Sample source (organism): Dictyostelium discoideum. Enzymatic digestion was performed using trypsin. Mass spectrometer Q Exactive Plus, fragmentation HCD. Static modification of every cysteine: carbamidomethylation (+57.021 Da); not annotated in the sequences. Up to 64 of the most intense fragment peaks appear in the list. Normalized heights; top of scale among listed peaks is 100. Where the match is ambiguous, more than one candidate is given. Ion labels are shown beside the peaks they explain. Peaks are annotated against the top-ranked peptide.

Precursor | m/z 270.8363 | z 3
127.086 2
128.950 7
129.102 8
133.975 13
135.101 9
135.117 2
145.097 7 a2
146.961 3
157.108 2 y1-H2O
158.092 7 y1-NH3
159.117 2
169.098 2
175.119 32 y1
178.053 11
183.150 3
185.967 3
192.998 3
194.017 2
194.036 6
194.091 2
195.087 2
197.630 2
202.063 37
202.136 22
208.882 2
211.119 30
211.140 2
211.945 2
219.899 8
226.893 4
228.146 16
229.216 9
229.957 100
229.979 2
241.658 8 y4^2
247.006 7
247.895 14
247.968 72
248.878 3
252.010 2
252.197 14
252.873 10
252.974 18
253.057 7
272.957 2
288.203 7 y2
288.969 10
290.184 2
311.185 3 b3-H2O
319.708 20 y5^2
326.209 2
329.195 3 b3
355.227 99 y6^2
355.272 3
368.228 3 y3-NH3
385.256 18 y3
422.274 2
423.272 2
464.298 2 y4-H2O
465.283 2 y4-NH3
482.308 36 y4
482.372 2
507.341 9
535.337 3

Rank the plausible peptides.
* TARPPLR - 99%

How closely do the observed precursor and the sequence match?
Calculation gives m/z 270.8363, hence an error of -0.1 ppm.

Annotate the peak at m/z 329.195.
Peak m/z 329.195 -> b3: the first 3 residues (TAR), charge 1+.

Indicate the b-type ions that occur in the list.
b3.